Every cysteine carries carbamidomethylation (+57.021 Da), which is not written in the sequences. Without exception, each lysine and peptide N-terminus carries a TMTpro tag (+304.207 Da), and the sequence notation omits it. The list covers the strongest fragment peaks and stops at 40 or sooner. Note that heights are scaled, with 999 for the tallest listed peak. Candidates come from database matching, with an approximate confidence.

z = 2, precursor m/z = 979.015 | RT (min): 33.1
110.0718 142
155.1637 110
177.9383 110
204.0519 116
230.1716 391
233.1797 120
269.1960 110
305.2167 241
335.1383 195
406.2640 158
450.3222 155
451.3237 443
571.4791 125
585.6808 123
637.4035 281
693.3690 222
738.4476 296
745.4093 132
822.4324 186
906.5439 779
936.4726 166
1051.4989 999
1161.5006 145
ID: TTGEENDPATWK
Chance of being right: 99%
Mods: only the fixed ones; Formula: C73[13C]14H135N17[15N]4O29; Theoretical neutral mass: 1956.0086 Da; Explained intensity: 66%; Taxon: Mus musculus; Order taken from the database: T2-E4, P8-A9
Interpreted peaks:
305.2167 → tag ion
406.2640 → b1
451.3237 → y1
637.4035 → y2
693.3690 → b4
738.4476 → y3
822.4324 → b5
906.5439 → y5
936.4726 → b6
1051.4989 → b7

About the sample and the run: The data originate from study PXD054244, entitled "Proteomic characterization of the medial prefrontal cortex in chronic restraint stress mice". The sample is from Mus musculus. Experimental condition: material: medial prefrontal cortex. Proteins were subjected to digestion with trypsin. Measurements were performed with Orbitrap Fusion Lumos as the instrument.